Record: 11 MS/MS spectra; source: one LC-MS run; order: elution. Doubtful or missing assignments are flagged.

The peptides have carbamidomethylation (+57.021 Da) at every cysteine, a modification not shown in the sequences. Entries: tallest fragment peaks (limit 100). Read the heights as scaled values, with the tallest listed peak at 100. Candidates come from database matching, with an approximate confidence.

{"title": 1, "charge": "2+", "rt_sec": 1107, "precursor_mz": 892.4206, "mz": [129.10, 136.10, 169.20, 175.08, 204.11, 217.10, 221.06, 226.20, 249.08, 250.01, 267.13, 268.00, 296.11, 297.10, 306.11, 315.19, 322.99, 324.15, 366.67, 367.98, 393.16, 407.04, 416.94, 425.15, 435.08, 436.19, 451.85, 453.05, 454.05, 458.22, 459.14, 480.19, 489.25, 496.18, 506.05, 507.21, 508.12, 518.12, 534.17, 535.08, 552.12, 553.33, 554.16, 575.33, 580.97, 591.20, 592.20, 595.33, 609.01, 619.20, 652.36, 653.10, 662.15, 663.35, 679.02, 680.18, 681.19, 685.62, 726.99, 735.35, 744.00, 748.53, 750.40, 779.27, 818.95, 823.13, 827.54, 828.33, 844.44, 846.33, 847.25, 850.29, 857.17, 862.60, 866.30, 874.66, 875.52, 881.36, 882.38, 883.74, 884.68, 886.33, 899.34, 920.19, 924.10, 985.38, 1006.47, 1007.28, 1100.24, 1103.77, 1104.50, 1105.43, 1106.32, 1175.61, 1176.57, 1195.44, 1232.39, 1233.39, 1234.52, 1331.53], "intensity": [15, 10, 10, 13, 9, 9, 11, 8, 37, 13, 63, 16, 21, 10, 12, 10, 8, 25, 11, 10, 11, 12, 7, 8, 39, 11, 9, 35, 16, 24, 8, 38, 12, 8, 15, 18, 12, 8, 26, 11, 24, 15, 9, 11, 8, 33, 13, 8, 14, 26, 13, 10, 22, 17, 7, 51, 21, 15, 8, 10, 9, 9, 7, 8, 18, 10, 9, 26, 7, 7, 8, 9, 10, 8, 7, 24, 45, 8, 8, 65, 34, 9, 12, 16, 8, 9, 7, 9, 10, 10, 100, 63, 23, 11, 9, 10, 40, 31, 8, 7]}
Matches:
  EHGEVGAPSANLN[Deamidated]NAFR [fairly confident]
  EHGEVGAPSANLNN[Deamidated]AFR [doubtful]
The site of the modification is ambiguous.
Marked peaks (top candidate): {"175.08": "y(1)", "249.08": "b(2)-H2O", "267.13": "b(2)", "296.11": "a(3)", "306.11": "b(3)-H2O", "324.15": "b(3)", "393.16": "y(3)", "425.15": "a(4)", "435.08": "b(4)-H2O", "436.19": "b(4)-H2O 13C", "453.05": "b(4)", "507.21": "y(4)", "534.17": "b(5)-H2O", "535.08": "b(5)-H2O 13C", "552.12": "b(5)", "580.97": "a(6)", "591.20": "b(6)-H2O", "592.20": "b(6)-H2O 13C", "609.01": "b(6)", "662.15": "b(7)-H2O", "680.18": "b(7)", "681.19": "b(7) 13C", "735.35": "y(6)", "750.40": "y(15)-H2O++", "846.33": "b(9)-H2O", "847.25": "b(9)-NH3", "883.74": "p-H2O++", "920.19": "y(8)", "1007.28": "y(9)", "1104.50": "y(10)", "1105.43": "y(10) 13C", "1175.61": "y(11)", "1176.57": "y(11) 13C", "1232.39": "y(12)", "1233.39": "y(12) 13C", "1331.53": "y(13)"}

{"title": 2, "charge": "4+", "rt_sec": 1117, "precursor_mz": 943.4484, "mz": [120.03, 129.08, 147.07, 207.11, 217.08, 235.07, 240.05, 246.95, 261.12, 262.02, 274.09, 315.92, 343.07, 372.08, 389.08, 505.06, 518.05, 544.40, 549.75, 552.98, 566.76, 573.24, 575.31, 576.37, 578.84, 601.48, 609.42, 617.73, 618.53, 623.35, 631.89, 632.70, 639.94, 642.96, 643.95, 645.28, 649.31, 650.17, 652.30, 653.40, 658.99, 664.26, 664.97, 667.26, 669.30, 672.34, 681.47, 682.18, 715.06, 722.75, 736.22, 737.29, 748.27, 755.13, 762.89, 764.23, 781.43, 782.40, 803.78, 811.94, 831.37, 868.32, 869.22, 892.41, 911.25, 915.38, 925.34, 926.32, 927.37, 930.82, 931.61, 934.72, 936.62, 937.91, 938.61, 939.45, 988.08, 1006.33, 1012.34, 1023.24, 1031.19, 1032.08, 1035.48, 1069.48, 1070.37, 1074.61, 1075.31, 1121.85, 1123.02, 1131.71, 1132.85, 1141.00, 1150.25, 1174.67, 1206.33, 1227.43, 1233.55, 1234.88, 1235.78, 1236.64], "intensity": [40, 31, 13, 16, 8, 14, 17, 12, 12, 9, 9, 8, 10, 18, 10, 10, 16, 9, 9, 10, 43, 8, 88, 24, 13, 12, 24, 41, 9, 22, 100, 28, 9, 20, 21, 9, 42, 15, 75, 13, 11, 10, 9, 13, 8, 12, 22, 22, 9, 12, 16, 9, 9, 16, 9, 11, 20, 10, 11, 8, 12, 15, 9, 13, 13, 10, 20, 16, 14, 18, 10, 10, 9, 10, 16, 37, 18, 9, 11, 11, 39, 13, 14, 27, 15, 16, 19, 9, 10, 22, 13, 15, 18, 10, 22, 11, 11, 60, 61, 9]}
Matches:
  KEPSHNNNNNIVM[Oxidation]NSSINSGMTHPISSLSPYQNK isolated at M+1 [confident]
Marked peaks: {"129.08": "y(1)-H2O", "147.07": "y(1)", "261.12": "y(2)", "389.08": "y(3)", "575.31": "b(10)++", "617.73": "y(11)++", "631.89": "b(11)++", "649.31": "y(5)", "650.17": "y(5) 13C", "681.47": "b(12)++", "736.22": "y(6)", "737.29": "y(6) 13C", "811.94": "b(14)++", "936.62": "y(8)", "1012.34": "b(18)++ or b(28)+++", "1031.19": "y(19)++", "1035.48": "b(9)", "1074.61": "y(20)++", "1131.71": "y(21)++", "1150.25": "b(21)++", "1233.55": "y(11)"}

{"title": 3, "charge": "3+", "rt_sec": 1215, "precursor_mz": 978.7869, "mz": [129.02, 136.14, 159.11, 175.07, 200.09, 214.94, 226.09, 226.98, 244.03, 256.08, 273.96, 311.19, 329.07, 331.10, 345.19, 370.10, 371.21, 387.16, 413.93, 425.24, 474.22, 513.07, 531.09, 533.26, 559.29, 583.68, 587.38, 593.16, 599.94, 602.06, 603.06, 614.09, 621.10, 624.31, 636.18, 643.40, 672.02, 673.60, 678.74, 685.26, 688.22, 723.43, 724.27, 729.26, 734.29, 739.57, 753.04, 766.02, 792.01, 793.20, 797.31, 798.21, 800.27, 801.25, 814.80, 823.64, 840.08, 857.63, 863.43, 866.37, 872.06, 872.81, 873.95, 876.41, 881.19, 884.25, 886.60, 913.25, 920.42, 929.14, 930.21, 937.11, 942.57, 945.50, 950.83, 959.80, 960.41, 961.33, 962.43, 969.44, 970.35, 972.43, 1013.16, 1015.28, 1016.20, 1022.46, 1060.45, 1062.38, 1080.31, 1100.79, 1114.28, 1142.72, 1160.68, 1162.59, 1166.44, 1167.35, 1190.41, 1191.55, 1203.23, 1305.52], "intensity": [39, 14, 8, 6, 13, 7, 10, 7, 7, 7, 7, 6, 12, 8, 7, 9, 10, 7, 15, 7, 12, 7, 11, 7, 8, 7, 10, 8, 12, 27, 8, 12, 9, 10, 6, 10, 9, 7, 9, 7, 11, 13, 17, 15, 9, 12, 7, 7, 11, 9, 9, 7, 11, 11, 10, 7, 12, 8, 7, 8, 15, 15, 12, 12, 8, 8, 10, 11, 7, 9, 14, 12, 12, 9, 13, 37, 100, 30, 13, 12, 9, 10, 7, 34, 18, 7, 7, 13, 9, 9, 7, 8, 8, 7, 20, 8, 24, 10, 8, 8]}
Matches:
  AKESDAPNSDPKDSGEN[Deamidated]GATSWTLEGLR isolated at M+1 [leaning]
  AKESDAPN[Deamidated]SDPKDSGENGATSWTLEGLR isolated at M+1 [doubtful]
Marked peaks (top candidate): {"159.11": "imm W", "175.07": "y(1)", "200.09": "b(2)", "329.07": "b(3)", "345.19": "y(3)", "474.22": "y(4)", "513.07": "b(5)-H2O", "531.09": "b(5)", "587.38": "y(5)", "602.06": "b(6)", "603.06": "b(6) 13C", "678.74": "y(19)+++ or b(13)++", "688.22": "y(6)", "814.80": "b(16)++", "840.08": "y(24)+++", "960.41": "y(18)++", "972.43": "p-H2O+++", "1015.28": "b(10)", "1016.20": "b(10) 13C", "1062.38": "y(9)", "1114.28": "b(22)-H2O++", "1166.44": "y(22)++", "1190.41": "y(11)", "1191.55": "y(11) 13C", "1305.52": "y(12)"}

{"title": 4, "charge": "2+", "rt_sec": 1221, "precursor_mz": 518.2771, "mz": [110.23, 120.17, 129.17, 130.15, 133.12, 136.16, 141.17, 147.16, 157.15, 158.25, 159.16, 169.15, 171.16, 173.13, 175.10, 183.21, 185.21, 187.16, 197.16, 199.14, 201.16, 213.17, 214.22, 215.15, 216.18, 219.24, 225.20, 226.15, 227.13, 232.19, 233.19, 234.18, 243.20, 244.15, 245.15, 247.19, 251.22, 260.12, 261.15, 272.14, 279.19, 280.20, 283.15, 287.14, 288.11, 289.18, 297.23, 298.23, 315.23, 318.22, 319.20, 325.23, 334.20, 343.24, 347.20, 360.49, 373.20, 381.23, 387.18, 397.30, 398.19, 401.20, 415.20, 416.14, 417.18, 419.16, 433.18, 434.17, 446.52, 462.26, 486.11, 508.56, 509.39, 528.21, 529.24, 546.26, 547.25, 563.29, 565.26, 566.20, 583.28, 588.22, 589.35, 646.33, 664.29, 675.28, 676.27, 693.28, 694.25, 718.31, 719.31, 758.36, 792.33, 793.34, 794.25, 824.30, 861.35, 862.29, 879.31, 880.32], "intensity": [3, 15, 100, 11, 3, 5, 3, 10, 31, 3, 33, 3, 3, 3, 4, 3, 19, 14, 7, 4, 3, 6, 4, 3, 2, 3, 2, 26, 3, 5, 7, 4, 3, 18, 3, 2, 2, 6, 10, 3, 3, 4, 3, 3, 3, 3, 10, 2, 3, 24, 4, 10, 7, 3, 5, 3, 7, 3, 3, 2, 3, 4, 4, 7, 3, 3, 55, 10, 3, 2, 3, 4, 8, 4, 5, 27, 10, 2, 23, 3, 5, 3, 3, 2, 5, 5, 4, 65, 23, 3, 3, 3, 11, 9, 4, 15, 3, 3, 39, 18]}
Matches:
  GVSVFLN[Deamidated]GNK [confident]
Marked peaks: {"120.17": "imm F", "129.17": "a(2)", "147.16": "y(1)", "157.15": "b(2)", "226.15": "b(3)-H2O", "244.15": "b(3)", "261.15": "y(2)", "315.23": "a(4)", "318.22": "y(3)", "325.23": "b(4)-H2O", "343.24": "b(4)", "433.18": "y(4)", "434.17": "y(4) 13C", "546.26": "y(5)", "547.25": "y(5) 13C", "693.28": "y(6)", "694.25": "y(6) 13C", "718.31": "b(7)", "758.36": "b(8)-NH3", "792.33": "y(7)", "879.31": "y(8)", "880.32": "y(8) 13C"}

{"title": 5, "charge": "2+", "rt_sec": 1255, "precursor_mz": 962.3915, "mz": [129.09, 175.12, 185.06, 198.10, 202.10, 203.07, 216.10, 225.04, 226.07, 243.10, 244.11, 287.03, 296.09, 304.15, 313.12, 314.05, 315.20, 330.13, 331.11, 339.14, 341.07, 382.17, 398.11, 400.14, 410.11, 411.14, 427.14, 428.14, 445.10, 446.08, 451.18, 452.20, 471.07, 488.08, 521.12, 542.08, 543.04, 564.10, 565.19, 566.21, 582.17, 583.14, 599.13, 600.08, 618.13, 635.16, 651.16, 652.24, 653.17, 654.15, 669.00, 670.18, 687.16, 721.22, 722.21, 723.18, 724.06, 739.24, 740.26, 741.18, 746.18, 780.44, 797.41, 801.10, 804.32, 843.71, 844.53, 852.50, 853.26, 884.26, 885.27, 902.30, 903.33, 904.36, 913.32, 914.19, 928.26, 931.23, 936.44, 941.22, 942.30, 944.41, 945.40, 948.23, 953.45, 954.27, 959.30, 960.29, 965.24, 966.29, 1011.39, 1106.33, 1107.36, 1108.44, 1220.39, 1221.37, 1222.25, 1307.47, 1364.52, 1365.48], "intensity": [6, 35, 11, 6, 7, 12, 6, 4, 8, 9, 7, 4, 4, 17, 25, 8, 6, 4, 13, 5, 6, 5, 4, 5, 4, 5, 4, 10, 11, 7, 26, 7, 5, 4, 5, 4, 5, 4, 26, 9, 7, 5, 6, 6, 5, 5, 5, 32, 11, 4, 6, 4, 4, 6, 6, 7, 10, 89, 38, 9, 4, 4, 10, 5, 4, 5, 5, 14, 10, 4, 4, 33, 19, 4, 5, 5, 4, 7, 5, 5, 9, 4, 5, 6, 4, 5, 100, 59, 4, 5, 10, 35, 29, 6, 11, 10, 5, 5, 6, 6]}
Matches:
  DSQNN[Deamidated]GSNFGYSSNFER [fairly confident]
  DSQN[Deamidated]NGSNFGYSSNFER [doubtful]
The site of the modification is ambiguous.
Marked peaks (top candidate): {"175.12": "y(1)", "185.06": "b(2)-H2O", "203.07": "b(2)", "287.03": "y(2)-NH3", "304.15": "y(2)", "313.12": "b(3)-H2O", "331.11": "b(3)", "427.14": "b(4)-H2O", "428.14": "b(4)-NH3", "445.10": "b(4)", "451.18": "y(3)", "452.20": "y(3) 13C", "542.08": "b(5)-H2O", "543.04": "b(5)-NH3", "565.19": "y(4)", "566.21": "y(4) 13C", "599.13": "b(6)-H2O", "635.16": "y(5)-NH3", "652.24": "y(5)", "653.17": "y(5) 13C", "687.16": "b(7)-NH3", "721.22": "y(6)-H2O", "739.24": "y(6)", "740.26": "y(6) 13C", "797.41": "y(14)++", "852.50": "y(15)-H2O++", "884.26": "y(7)-H2O", "902.30": "y(7)", "903.33": "y(7) 13C", "942.30": "y(8)-NH3", "948.23": "b(9)-NH3", "959.30": "y(8)", "960.29": "y(8) 13C", "965.24": "b(9)", "1106.33": "y(9)", "1107.36": "y(9) 13C", "1220.39": "y(10)", "1221.37": "y(10) 13C", "1307.47": "y(11)", "1364.52": "y(12)", "1365.48": "y(12) 13C"}

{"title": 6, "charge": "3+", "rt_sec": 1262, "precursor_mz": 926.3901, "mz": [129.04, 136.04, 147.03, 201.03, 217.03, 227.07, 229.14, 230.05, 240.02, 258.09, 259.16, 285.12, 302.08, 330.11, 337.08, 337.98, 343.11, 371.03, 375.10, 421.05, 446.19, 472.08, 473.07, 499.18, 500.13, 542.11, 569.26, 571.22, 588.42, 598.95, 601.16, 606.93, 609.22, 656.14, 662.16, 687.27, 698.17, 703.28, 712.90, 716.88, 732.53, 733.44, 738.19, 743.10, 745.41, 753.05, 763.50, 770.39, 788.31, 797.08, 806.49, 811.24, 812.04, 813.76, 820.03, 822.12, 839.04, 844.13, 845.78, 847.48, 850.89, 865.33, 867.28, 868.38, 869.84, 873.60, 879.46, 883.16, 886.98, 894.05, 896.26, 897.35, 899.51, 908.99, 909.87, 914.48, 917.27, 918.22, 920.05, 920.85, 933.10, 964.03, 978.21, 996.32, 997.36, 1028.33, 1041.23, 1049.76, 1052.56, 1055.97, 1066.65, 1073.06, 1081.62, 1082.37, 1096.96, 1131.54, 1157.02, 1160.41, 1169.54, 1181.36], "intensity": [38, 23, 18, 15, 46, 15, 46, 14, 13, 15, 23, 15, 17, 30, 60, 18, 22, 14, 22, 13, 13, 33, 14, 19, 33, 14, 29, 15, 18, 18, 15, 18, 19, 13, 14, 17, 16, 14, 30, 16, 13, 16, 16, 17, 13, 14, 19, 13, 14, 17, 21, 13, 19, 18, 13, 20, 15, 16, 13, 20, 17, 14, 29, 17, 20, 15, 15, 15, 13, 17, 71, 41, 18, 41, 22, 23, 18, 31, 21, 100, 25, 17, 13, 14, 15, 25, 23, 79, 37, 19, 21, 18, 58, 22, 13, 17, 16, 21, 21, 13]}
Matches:
  IDNPESSAKVS[Phospho]DAEEEEEEYAVEK [leaning]
  IDNPESS[Phospho]AKVSDAEEEEEEYAVEK [doubtful]
  IDNPES[Phospho]SAKVSDAEEEEEEYAVEK [doubtful]
The site of the modification is ambiguous.
Marked peaks (top candidate): {"129.04": "y(1)-H2O", "136.04": "imm Y", "147.03": "y(1)", "201.03": "a(2)", "229.14": "b(2)", "343.11": "b(3)", "375.10": "y(3)", "446.19": "y(4)", "472.08": "b(9)++", "569.26": "b(5)", "609.22": "y(5)", "656.14": "b(6)", "662.16": "b(12)++", "738.19": "y(6)", "867.28": "y(7)", "868.38": "y(7) 13C", "894.05": "p-H3PO4+++", "918.22": "y(15)++", "996.32": "y(8)", "1052.56": "y(18)-H2O++", "1169.54": "y(20)++"}

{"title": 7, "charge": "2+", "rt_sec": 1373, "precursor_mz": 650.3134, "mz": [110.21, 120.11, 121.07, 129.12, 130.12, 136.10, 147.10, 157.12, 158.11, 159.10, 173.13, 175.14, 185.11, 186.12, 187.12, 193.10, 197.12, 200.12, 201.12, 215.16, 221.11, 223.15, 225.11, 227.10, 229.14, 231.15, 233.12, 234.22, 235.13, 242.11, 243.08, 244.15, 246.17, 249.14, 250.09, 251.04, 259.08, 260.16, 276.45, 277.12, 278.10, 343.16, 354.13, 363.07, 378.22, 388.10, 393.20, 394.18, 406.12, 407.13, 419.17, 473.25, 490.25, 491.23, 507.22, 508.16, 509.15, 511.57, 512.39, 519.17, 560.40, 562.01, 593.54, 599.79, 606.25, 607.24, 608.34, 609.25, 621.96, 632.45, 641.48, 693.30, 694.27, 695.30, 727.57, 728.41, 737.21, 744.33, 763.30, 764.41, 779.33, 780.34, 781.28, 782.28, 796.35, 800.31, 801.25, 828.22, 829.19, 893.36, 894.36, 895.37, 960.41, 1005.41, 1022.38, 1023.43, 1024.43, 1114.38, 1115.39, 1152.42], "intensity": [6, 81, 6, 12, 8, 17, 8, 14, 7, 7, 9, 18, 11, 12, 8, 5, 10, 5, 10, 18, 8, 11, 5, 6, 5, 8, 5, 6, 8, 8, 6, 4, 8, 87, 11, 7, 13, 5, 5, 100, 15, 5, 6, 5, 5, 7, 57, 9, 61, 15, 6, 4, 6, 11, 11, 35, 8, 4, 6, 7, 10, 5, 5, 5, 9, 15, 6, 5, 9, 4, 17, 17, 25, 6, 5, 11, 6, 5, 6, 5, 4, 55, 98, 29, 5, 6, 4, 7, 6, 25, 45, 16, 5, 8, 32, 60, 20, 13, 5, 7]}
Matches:
  FEEISSVN[Deamidated]FAR [confident]
Marked peaks: {"157.12": "y(1)-H2O", "175.14": "y(1)", "229.14": "y(2)-NH3", "246.17": "y(2)", "249.14": "a(2)", "259.08": "b(2)-H2O", "277.12": "b(2)", "388.10": "b(3)-H2O", "393.20": "y(3)", "394.18": "y(3) 13C", "406.12": "b(3)", "407.13": "b(3) 13C", "490.25": "y(4)-H2O", "491.23": "a(4)", "508.16": "y(4)", "509.15": "y(4) 13C", "519.17": "b(4)", "606.25": "b(5)", "607.24": "y(5)", "608.34": "y(5) 13C", "641.48": "p-H2O++", "693.30": "b(6)", "694.27": "y(6)", "695.30": "y(6) 13C", "763.30": "y(7)-H2O", "781.28": "y(7)", "782.28": "y(7) 13C", "894.36": "y(8)", "895.37": "y(8) 13C", "1005.41": "y(9)-H2O", "1023.43": "y(9)", "1024.43": "y(9) 13C", "1152.42": "y(10)"}

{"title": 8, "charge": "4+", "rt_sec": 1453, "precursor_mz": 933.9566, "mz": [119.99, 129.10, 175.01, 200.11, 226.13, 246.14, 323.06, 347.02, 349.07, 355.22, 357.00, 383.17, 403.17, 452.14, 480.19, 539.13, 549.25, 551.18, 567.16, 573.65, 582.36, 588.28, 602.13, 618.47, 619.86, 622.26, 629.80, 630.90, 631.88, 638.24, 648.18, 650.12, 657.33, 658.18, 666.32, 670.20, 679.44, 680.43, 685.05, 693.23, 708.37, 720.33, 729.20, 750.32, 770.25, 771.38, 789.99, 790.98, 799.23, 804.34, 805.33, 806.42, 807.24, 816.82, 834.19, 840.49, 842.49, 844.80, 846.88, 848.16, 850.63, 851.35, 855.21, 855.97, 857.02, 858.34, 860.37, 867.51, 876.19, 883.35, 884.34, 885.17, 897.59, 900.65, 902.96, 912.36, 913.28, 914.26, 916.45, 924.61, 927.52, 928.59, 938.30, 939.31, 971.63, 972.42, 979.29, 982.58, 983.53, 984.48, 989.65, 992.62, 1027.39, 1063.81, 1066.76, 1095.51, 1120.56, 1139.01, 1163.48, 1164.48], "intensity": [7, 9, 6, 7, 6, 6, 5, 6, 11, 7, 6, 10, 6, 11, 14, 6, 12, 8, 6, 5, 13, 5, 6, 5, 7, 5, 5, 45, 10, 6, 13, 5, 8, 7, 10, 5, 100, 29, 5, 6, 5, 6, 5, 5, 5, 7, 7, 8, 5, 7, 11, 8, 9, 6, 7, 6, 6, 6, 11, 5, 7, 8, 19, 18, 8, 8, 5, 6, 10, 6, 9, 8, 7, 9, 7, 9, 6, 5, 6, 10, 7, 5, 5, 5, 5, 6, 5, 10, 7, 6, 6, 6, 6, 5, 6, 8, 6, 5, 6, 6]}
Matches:
  ELTPGHAHMQQPPPGMPPPGMSVPPPQMGGPPPNLR isolated at M+1 [leaning]
  ELTPGHAHMQQ[Deamidated]PPPGMPPPGMSVPPPQMGGPPPNLR [doubtful]
  ELTPGHAHMQ[Deamidated]QPPPGMPPPGMSVPPPQMGGPPPNLR [doubtful]
The 1 Da shift has two readings: isotope or deamidation.
Marked peaks (top candidate): {"175.01": "y(1)", "480.19": "b(5)-H2O", "582.36": "y(11)++", "630.90": "y(12)++", "679.44": "y(13)++", "750.32": "y(7)", "807.24": "y(8)", "1095.51": "b(21)++", "1163.48": "y(11)"}

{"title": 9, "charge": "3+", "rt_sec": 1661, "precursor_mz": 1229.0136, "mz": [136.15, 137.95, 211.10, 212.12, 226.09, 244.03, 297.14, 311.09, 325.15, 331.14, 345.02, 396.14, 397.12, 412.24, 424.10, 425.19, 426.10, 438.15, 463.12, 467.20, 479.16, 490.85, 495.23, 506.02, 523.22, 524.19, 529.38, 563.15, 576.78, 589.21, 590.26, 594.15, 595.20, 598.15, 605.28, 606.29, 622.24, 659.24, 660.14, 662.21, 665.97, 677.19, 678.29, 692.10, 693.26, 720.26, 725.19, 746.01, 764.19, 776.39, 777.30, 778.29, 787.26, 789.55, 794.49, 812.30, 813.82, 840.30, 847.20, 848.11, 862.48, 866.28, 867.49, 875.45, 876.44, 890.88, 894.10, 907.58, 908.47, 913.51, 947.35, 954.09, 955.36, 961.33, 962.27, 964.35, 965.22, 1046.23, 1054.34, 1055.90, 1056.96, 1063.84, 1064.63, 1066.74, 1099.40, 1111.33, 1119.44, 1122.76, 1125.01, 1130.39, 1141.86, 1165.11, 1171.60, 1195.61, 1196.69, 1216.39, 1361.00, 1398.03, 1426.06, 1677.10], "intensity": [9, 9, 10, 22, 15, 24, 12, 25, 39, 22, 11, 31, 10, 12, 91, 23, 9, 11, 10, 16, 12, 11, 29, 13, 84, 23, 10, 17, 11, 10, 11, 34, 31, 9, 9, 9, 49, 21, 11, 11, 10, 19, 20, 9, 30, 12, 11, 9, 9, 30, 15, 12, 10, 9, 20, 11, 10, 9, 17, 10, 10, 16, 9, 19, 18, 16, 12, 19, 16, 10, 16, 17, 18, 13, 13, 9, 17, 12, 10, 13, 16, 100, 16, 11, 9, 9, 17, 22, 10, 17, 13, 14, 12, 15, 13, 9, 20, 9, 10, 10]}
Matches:
  VPNLVVATVAPQLQQPPLQQHQQQQTSPVVVSPK isolated at M+1 [fairly confident]
Marked peaks: {"226.09": "y(2)-H2O", "244.03": "y(2)", "311.09": "b(3)", "331.14": "y(3)", "396.14": "a(4)", "424.10": "b(4)", "425.19": "b(4) 13C", "495.23": "a(5)", "523.22": "b(5)", "524.19": "b(5) 13C", "605.28": "b(6)-NH3", "622.24": "b(6)", "693.26": "b(7)", "776.39": "b(8)-H2O", "812.30": "y(8)", "875.45": "b(9)-H2O", "913.51": "y(9)", "964.35": "y(26)+++ or b(10)", "1063.84": "y(19)++", "1171.60": "b(12)-H2O"}

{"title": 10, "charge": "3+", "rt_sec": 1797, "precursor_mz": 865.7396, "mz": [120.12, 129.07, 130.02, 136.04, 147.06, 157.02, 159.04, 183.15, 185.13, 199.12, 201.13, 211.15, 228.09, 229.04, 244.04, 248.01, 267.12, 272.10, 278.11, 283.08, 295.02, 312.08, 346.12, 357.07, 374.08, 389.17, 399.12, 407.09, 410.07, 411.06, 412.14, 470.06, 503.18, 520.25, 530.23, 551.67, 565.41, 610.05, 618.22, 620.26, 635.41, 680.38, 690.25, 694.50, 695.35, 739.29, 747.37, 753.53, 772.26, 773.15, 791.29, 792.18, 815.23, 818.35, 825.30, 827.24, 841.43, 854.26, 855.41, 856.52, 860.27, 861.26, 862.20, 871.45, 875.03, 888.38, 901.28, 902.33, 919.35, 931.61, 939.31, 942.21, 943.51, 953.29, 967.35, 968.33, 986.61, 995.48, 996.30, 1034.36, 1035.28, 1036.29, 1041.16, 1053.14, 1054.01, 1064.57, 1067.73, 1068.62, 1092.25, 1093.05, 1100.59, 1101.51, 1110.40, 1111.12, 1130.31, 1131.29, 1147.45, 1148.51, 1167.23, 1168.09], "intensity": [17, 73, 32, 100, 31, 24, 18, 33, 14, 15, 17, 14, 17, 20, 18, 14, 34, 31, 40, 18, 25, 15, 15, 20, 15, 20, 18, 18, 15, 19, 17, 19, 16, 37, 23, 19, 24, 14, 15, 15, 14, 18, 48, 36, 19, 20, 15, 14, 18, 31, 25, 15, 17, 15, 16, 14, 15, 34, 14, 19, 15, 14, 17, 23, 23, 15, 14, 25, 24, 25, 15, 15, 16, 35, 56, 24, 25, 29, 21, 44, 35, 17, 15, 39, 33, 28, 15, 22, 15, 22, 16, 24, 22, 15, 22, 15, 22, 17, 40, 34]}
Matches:
  AATN[Deamidated]GHSVDIYSCALDQTGLLEMK [fairly confident]
Marked peaks: {"129.07": "y(1)-H2O", "136.04": "imm Y", "147.06": "y(1)", "244.04": "b(3)", "278.11": "y(2)", "407.09": "y(3)", "503.18": "y(4)-NH3", "520.25": "y(4)", "690.25": "y(6)", "739.29": "b(8)", "791.29": "y(7)", "792.18": "y(7) 13C", "854.26": "b(9)", "855.41": "b(9) 13C", "871.45": "y(15)++", "902.33": "y(8)-NH3", "919.35": "y(8)", "953.29": "b(18)++", "967.35": "b(10)", "968.33": "b(10) 13C", "1034.36": "y(9)", "1035.28": "y(9) 13C", "1147.45": "y(10)", "1148.51": "y(10) 13C"}

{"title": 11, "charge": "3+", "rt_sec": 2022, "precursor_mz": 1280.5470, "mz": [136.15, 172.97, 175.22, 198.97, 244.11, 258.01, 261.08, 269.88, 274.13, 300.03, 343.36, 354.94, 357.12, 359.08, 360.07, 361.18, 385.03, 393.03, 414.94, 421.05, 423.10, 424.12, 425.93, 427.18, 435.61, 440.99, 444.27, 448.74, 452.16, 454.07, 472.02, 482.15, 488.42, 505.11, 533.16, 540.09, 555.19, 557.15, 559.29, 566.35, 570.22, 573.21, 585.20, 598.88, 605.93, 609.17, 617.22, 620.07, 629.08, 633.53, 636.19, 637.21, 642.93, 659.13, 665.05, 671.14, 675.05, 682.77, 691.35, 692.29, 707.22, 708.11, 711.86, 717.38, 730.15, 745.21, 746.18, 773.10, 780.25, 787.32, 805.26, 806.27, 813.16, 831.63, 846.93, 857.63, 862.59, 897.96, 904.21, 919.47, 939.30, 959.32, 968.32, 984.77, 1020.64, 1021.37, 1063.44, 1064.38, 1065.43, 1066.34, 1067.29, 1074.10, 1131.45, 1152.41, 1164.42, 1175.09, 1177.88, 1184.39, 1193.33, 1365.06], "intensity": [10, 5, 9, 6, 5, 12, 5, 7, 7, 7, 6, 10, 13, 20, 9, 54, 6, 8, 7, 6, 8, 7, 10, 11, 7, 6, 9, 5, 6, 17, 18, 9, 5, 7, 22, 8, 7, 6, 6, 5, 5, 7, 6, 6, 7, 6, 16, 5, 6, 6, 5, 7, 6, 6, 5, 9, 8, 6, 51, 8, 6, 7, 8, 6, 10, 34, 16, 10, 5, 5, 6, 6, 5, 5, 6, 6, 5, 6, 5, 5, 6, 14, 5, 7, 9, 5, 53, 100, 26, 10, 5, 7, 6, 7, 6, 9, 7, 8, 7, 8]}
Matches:
  DGGELLCCDSCPSAYHTFCLNPPLDTIPDGDWR isolated at M+1 [fairly confident]
Marked peaks: {"136.15": "imm Y", "172.97": "b(2)", "175.22": "y(1)", "359.08": "b(4)", "361.18": "y(2)", "454.07": "b(5)-H2O", "472.02": "b(5)", "533.16": "y(4)", "585.20": "b(6)", "691.35": "y(12)++", "745.21": "y(6) or b(7)", "773.10": "y(19)+++", "959.32": "y(8)"}

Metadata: The study's record names Drosophila melanogaster and Homo sapiens. Experimental condition: strain: S2. Protease: trypsin. Run on Orbitrap Fusion. MS2 resolution: low (0.5 m/z tolerance).